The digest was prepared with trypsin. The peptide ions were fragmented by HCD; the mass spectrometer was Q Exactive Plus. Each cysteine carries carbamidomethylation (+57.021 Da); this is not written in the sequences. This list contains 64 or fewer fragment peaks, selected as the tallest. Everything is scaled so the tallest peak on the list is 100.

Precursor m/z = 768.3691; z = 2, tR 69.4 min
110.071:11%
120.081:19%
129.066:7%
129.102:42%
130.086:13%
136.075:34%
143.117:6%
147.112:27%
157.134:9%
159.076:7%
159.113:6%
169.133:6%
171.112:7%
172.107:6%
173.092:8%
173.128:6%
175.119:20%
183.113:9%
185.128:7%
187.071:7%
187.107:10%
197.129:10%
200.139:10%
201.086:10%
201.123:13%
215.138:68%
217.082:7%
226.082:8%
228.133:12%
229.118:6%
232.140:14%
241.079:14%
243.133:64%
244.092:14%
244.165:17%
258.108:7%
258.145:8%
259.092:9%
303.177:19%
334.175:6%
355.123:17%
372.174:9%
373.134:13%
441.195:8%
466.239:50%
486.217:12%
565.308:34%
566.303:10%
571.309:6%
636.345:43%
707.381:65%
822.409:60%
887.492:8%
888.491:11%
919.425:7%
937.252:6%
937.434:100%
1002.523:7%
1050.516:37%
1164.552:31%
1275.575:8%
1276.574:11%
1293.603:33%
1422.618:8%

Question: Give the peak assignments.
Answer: 175.119 y1 +R, 232.140 y2 +G, 303.177 y3 +A, 466.239 y4 +Y, 565.308 y5 +V, 636.345 y6 +A, 707.381 y7 +A, 822.409 y8 +D, 937.434 y9 +D, 1050.516 y10 +L, 1164.552 y11 +N, 1293.603 y12 +Q[+0.9840], 243.133 b2 +IE, 372.174 b3 +Q[+0.9840], 486.217 b4 +N, 919.425 y9-H2O, 1276.574 y12-NH3, 215.138 a2, 129.066 int. AG, 143.117 int. AV-CO, 159.076 int. DA-CO, 171.112 int. AV, 187.071 int. DA, 200.139 int. NL-CO, 201.123 int. LD-CO, 228.133 int. NL, 229.118 int. LD, 241.079 int. EQ[+0.9840]-H2O, 244.092 int. Q[+0.9840]N, 258.108 int. DAA, 259.092 int. EQ[+0.9840], 334.175 int. AVY, 355.123 int. EQ[+0.9840]N-H2O, 373.134 int. EQ[+0.9840]N, 136.075 Y immonium

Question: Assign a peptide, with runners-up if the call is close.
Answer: IEQ[+0.9840]NLDDAAVYAGR
Certainty: 0.99

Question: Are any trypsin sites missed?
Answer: None were missed.